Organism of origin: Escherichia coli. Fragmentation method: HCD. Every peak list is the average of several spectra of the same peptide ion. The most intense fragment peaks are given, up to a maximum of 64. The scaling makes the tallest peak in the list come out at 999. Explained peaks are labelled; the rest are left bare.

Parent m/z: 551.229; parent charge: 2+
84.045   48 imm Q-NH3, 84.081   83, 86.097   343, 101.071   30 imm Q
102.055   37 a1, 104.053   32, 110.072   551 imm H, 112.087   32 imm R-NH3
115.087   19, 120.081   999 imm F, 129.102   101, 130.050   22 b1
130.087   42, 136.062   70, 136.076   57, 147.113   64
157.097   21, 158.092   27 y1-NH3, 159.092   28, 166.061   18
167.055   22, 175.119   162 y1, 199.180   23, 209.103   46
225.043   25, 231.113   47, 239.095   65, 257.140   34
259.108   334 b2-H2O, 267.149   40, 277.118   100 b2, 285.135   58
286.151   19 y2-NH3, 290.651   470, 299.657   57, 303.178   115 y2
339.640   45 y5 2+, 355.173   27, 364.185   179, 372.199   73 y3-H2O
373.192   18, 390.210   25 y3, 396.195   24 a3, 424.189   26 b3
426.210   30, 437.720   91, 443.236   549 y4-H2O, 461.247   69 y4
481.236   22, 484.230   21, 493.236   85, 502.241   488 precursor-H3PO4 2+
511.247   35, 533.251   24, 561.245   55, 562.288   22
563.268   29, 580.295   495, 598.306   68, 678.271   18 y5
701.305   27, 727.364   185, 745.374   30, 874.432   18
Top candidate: (+42.01)-SFFH(+79.97)ASQR
How sure: almost certain, 99%
Calculated monoisotopic mass: 1100.4441 Da | Share of listed intensity explained: 54% | Bonds covered: 7 of 7 | Protein match: 5,10-methylenetetrahydrofolate reductase (metF, P0AEZ1) | Location: 2-9 | Organism: Escherichia coli | Residues whose order the peaks leave open: none